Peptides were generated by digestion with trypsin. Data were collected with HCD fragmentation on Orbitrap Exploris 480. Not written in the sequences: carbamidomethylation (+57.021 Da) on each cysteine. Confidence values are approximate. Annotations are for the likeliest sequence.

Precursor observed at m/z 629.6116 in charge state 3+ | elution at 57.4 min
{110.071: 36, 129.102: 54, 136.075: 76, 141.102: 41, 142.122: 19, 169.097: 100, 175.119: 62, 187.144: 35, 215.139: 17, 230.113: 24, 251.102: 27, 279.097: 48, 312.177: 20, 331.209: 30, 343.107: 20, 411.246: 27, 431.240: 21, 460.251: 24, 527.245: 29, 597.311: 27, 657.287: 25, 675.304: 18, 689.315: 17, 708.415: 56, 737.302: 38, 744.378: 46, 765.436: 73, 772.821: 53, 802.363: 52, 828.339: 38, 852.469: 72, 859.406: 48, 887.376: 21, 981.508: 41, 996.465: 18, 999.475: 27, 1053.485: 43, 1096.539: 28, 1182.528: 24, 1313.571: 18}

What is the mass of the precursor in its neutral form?
1885.813 Da, i.e. (m/z − 1.00728) × 3.

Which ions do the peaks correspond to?
ion	m/z
y1 +R	175.12
y3 +GV	331.21
y4 +E	460.25
y5 +H	597.31
y6 +F	744.38
y7 +D	859.41
y8 +H	996.47
y9 +G	1053.49
y9(2+)	527.25
y10 +E	1182.53
y11 +M	1313.57
y11(2+)	657.29
y12(2+) +C	737.30
y13(2+) +A	772.82
y15(2+) +TQ	887.38
b2 +IT	215.14
y14-NH3(2+)	828.34
a2	187.14
internal TQ	230.11
immonium H	110.07

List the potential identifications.
  ITQACMEGHDFHEGVR [99%]

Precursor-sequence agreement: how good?
Compared with the calculated m/z (629.6139), the error amounts to -3.7 ppm.